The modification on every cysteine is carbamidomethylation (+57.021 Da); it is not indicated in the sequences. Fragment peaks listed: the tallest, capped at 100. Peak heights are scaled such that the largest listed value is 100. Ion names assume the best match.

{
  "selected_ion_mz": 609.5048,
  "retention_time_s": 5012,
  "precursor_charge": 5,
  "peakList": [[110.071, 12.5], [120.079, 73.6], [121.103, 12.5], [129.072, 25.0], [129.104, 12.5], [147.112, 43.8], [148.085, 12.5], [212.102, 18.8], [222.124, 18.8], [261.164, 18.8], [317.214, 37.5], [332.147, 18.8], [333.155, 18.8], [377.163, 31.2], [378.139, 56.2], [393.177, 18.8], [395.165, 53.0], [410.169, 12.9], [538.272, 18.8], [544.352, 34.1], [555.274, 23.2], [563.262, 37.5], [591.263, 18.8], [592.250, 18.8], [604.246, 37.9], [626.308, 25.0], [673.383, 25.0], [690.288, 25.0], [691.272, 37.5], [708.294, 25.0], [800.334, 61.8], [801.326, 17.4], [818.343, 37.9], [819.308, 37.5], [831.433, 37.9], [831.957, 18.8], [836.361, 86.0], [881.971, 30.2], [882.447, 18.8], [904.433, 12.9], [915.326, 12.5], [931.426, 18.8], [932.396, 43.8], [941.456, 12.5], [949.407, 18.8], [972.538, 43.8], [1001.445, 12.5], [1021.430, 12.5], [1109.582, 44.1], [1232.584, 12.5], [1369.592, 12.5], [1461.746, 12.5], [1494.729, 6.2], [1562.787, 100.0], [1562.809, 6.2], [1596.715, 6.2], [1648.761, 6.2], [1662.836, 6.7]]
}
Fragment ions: 1562.79 is y14 | 836.36 is b7 | 120.08 is immonium F | 378.14 is b3-NH3 | 395.17 is b3 | 1109.58 is y10 | 147.11 is y1 | 932.40 is b8-NH3 | 972.54 is y9 | 604.25 is b5-NH3 | 818.34 is b7-H2O | 831.43 is y15^2 | 691.27 is b6-NH3 | 317.21 is y3 | 544.35 is y5 | 377.16 is b3-H2O | 881.97 is y16^2 | 673.38 is y6 | 690.29 is b6-H2O | 708.29 is b6 | 555.27 is internal-PESQI | 332.15 is internal-HHG | 333.16 is internal-FGQ | 931.43 is b8-H2O | 410.17 is b7-NH3^2 | 110.07 is immonium H | 1461.75 is y13
Leading candidate: QEHPESQIFGQTVTTNHHGELENLGIK (0.99)
Modifications: none; Calculated monoisotopic mass: 3042.4795 Da; Precursor error: +2.7 ppm; Intensity explained: 65%; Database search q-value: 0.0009; Order not fixed by the main ion series: Q1-H3, P4-S6, I8-Q11, T15-H17, G19-L21, N23-L24, G25-I26

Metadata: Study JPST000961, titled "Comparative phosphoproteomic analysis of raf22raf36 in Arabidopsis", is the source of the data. The analysed material came from Arabidopsis thaliana. Enzymatic digestion was performed using trypsin. Instrument for these spectra: TripleTOF 5600.